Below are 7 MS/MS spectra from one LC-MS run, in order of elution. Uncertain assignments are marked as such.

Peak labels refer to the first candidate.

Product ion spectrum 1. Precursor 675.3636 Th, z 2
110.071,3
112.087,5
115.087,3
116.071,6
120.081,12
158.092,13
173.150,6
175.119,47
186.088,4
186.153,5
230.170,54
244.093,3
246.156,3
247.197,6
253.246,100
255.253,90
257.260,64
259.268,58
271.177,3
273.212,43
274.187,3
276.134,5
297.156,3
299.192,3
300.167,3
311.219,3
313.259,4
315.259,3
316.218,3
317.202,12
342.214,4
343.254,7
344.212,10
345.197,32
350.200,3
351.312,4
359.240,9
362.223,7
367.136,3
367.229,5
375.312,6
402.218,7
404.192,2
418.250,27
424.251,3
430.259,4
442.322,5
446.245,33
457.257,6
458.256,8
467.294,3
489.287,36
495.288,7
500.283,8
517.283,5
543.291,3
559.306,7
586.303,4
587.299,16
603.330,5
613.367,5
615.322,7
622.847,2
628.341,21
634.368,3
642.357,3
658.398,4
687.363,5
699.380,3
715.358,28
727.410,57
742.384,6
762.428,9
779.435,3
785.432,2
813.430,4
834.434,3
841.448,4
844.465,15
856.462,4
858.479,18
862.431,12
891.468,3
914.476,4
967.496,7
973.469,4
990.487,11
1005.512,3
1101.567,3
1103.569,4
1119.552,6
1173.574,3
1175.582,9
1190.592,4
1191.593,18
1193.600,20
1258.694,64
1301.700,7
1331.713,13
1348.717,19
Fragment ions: 175.119 is y1 +R, 359.240 is y3 +AL, 634.368 is y5 +FQ, 762.428 is y6 +Q, 891.468 is y7 +E, 1005.512 is y8 +N, 344.212 is b1 +[TMT6plex]-N, 458.256 is b2 +N, 587.299 is b3 +E, 715.358 is b4 +Q, 862.431 is b5 +F, 990.487 is b6 +Q, 158.092 is y1-NH3, 271.177 is y2-NH3, 342.214 is y3-NH3, 316.218 is a1, 430.259 is a2, 559.306 is a3, 687.363 is a4, 834.434 is a5, 1348.717 is parent, 112.087 is immonium R-NH3, 120.081 is immonium F, 230.170 is cleaved tag
Top candidate: [TMT6plex]-NNEQFQALR at M+1
Assignment confidence: secure, 99%

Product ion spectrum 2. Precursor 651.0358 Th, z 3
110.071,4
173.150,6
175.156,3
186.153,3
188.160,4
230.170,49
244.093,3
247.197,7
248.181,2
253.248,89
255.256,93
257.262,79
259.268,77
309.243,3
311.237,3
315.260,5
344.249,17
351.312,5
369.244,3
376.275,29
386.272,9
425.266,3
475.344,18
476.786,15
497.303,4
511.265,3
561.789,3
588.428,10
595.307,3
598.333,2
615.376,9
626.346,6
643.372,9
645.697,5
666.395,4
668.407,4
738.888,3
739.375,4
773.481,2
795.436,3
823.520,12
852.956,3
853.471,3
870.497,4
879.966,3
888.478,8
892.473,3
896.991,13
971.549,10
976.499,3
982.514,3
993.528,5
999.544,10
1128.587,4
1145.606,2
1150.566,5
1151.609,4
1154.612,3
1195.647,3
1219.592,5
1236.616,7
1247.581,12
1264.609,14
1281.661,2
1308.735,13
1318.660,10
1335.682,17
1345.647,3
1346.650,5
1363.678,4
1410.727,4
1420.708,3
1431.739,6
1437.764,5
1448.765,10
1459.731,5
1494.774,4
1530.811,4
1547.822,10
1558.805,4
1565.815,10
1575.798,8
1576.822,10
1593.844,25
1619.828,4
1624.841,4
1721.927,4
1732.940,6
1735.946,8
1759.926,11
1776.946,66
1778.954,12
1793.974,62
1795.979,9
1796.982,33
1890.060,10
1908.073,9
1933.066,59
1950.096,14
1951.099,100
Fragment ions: 376.275 is y1 +K[TMT6plex], 475.344 is y2 +V, 588.428 is y3 +I, 344.249 is y4++ +V, 476.786 is y6++ +E[Cation:Na]N, 1195.647 is y8 +NE, 598.333 is y8++, 1308.735 is y9 +I, 1437.764 is y10 +E, 386.272 is b1 +[TMT6plex]-R, 643.372 is b3 +QE, 870.497 is b5 +IN, 999.544 is b6 +E, 1150.566 is b7 +E[Cation:Na], 1264.609 is b8 +N, 1363.678 is b9 +V, 738.888 is b10++ +I, 1547.822 is y11-H2O, 497.303 is b2-NH3, 626.346 is b3-NH3, 853.471 is b5-NH3, 982.514 is b6-NH3, 1247.581 is b8-NH3, 1346.650 is b9-NH3, 1459.731 is b10-NH3, 1558.805 is b11-NH3, 615.376 is a3, 971.549 is a6, 1236.616 is a8, 1335.682 is a9, 1951.099 is parent, 230.170 is cleaved tag
Top candidate: [TMT6plex]-RQEINEENVIVK[TMT6plex] with a sodium ion in place of a proton (+21.982 Da) (unlocalised)
Assignment confidence: probable, 90%

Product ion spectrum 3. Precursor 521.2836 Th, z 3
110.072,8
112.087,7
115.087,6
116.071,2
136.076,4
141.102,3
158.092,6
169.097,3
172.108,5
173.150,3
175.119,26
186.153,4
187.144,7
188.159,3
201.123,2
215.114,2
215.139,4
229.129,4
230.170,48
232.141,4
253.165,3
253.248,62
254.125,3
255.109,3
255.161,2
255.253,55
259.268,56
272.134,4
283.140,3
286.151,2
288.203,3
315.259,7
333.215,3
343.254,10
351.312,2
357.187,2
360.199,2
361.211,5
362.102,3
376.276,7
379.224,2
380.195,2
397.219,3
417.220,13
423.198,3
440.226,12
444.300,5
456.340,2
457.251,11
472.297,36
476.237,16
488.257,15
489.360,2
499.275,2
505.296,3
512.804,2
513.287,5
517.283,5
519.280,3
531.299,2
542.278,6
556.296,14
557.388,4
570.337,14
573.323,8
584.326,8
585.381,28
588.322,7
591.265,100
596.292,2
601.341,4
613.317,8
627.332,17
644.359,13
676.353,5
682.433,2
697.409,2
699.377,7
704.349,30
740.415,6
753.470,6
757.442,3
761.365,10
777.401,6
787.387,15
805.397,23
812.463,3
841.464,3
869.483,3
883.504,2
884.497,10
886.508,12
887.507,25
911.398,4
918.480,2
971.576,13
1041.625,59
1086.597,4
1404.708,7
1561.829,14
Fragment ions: 175.119 is y1 +R, 232.141 is y2 +G, 573.323 is y6, 644.359 is y7 +A, 757.442 is y8 +I, 379.224 is y8++, 971.576 is y10 +LT, 1086.597 is y11 +D, 361.211 is b1 +[TMT6plex]-M, 476.237 is b2 +D, 591.265 is b3 +D, 704.349 is b4 +L, 805.397 is b5 +T, 918.480 is b6 +I, 158.092 is y1-NH3, 215.114 is y2-NH3, 499.275 is y5-NH3, 556.296 is y6-NH3, 627.332 is y7-NH3, 740.415 is y8-NH3, 841.464 is y9-NH3, 787.387 is b5-H2O, 333.215 is a1, 676.353 is a4, 777.401 is a5, 1561.829 is parent, 112.087 is immonium R-NH3, 230.170 is cleaved tag
Top candidate: [TMT6plex]-MDDLTIAGGGR[Methyl]GR
Assignment confidence: probable, 85%

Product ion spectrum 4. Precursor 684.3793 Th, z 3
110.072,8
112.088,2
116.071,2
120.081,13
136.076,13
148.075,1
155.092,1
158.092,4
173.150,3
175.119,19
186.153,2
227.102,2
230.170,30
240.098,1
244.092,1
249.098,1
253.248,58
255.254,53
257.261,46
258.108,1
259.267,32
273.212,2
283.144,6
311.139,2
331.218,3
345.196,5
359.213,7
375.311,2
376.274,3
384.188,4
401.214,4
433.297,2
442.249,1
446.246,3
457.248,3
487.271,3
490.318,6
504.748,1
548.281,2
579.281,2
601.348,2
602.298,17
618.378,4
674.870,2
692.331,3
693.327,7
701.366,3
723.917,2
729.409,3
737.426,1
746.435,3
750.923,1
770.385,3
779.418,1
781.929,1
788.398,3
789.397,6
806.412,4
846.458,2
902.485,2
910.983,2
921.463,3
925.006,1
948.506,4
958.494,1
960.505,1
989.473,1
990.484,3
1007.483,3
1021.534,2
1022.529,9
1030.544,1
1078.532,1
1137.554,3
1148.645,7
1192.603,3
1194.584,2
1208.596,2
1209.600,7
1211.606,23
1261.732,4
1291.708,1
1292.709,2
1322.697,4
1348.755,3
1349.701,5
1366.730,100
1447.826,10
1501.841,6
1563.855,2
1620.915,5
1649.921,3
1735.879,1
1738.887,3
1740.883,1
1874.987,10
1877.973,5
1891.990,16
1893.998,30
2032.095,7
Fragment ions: 175.119 is y1 +R, 401.214 is y3 +PE, 548.281 is y4 +F, 723.917 is y11++, 359.213 is b1 +[TMT6plex]-E, 487.271 is b2 +Q, 602.298 is b3 +D, 701.366 is b4 +V, 788.398 is b5 +S, 958.494 is b7 +LG, 750.923 is b10++ +ANK[TMT6plex], 158.092 is y1-NH3, 384.188 is y3-NH3, 770.385 is b5-H2O, 331.218 is a1, 112.088 is immonium R-NH3, 120.081 is immonium F, 230.170 is cleaved tag, 789.397 is b5 13C
Top candidate: [TMT6plex]-EQDVSLGANK[TMT6plex]FPER at M+3
Assignment confidence: probable, 85%

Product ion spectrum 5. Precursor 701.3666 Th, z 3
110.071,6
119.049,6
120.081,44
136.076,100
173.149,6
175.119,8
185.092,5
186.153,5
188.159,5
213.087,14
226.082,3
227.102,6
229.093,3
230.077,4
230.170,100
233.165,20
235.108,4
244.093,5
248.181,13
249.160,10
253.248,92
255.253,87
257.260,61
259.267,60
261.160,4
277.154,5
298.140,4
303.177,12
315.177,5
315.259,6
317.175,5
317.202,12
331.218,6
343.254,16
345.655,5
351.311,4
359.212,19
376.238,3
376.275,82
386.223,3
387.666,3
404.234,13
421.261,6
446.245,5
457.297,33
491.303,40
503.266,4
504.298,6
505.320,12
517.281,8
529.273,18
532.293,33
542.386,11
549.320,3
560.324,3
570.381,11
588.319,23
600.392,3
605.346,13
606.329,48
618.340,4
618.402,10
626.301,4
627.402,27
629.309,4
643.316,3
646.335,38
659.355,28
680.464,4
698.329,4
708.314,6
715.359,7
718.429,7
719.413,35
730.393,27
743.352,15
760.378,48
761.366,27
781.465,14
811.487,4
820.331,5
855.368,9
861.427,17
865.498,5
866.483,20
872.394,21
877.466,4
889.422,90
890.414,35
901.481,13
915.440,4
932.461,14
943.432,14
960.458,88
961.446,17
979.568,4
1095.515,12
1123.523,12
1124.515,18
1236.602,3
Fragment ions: 376.275 is y1 +K[TMT6plex], 491.303 is y2 +D, 606.329 is y3 +N[Deamidated], 719.413 is y4 +I, 866.483 is y5 +F, 979.568 is y6 +L, 317.202 is b1 +[TMT6plex]-S, 404.234 is b2 +S, 532.293 is b3 +Q, 646.335 is b4 +N, 760.378 is b5 +N, 889.422 is b6 +E, 960.458 is b7 +A, 1123.523 is b8 +Y, 1236.602 is b9 +L, 588.319 is y3-H2O, 386.223 is b2-H2O, 629.309 is b4-NH3, 743.352 is b5-NH3, 872.394 is b6-NH3, 943.432 is b7-NH3, 376.238 is a2, 504.298 is a3, 618.340 is a4, 861.427 is a6, 932.461 is a7, 226.082 is NE-H2O internal, 229.093 is NN internal, 233.165 is LF-CO internal, 235.108 is AY internal, 244.093 is NE internal, 249.160 is YL-CO internal, 261.160 is LF internal, 277.154 is YL internal, 120.081 is immonium F, 136.076 is immonium Y, 230.170 is cleaved tag
Top candidate: [TMT6plex]-SSQNNEAYLFIN[Deamidated]DK[TMT6plex]
Assignment confidence: probable, 95%

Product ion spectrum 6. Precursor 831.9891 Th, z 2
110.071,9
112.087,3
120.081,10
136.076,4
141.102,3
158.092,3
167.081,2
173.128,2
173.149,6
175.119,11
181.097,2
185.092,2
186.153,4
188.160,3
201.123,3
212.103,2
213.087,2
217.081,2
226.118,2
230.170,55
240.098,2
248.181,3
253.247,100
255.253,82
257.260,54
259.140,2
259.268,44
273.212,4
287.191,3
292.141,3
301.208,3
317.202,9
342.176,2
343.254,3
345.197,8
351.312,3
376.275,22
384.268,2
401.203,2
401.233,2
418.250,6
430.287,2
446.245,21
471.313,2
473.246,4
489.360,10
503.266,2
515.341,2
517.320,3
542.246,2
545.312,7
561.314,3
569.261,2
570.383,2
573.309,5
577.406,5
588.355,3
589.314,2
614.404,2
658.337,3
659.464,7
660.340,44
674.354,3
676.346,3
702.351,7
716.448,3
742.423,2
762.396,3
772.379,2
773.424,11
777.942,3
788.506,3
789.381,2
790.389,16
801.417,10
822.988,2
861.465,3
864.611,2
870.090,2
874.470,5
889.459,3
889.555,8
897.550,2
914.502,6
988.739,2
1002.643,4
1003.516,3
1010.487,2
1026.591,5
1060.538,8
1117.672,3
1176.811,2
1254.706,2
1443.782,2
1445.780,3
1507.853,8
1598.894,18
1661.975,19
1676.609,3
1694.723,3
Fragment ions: 376.275 is y1 +K[TMT6plex], 489.360 is y2 +L, 659.464 is y4 +GL, 788.506 is y5 +E, 889.555 is y6 +T, 1002.643 is y7 +I, 1117.672 is y8 +D, 317.202 is b1 +[TMT6plex]-S, 446.245 is b2 +E, 545.312 is b3 +V, 660.340 is b4 +D, 773.424 is b5 +I, 874.470 is b6 +T, 1003.516 is b7 +E, 1060.538 is b8 +G, 418.250 is a2, 517.320 is a3, 1661.975 is parent, 401.203 is ITEG internal, 230.170 is cleaved tag
Top candidate: [TMT6plex]-SEVDITEGLLK[TMT6plex] at M+1
Assignment confidence: secure, 99%

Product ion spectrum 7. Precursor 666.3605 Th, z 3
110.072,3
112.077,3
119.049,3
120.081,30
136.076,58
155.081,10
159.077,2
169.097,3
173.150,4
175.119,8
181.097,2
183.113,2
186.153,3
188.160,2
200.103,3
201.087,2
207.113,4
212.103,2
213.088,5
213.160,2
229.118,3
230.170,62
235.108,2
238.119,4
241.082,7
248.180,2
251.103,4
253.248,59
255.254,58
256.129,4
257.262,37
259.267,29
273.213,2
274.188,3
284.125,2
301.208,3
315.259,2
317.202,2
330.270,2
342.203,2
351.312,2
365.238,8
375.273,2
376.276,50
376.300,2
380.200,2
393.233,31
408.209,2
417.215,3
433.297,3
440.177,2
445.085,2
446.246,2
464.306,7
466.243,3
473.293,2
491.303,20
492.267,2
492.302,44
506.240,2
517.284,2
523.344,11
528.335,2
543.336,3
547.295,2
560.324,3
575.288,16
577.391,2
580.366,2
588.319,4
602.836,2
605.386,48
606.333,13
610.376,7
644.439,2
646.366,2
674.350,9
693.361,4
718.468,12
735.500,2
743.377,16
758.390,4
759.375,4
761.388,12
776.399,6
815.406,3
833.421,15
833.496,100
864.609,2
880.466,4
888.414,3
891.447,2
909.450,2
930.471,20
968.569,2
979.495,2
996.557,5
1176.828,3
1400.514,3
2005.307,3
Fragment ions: 376.276 is y1 +K[TMT6plex], 491.303 is y2 +D, 588.319 is y3 +N[Ammonia-loss], 776.399 is y5 +TS, 833.421 is y6 +G, 417.215 is y6++, 930.471 is y7 +P, 393.233 is b1 +[TMT6plex]-Y, 492.302 is b2 +V, 605.386 is b3 +L, 718.468 is b4 +L, 833.496 is b5 +D, 996.557 is b6 +Y, 473.293 is y2-H2O, 758.390 is y5-H2O, 759.375 is y5-NH3, 815.406 is y6-H2O, 408.209 is y6-H2O++, 365.238 is a1, 464.306 is a2, 577.391 is a3, 968.569 is a6, 155.081 is PG internal, 159.077 is GT internal, 169.097 is AP internal, 207.113 is YA-CO internal, 213.160 is VL internal, 229.118 is LD internal, 235.108 is YA internal, 238.119 is PGT-H2O internal, 256.129 is PGT internal, 342.203 is LLD internal, 440.177 is PGTSN[Ammonia-loss] internal, 136.076 is immonium Y, 230.170 is cleaved tag
Top candidate: [TMT6plex]-YVLLDYAPGTSN[Ammonia-loss]DK[TMT6plex]
Assignment confidence: favoured, 70%

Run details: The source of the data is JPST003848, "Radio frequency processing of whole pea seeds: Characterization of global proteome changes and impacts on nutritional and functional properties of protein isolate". This sample is of Lathyrus oleraceus subsp. oleraceus origin. The sample: material: seed protein isolate. The proteins had been digested by trypsin. Instrument of acquisition: Q Exactive.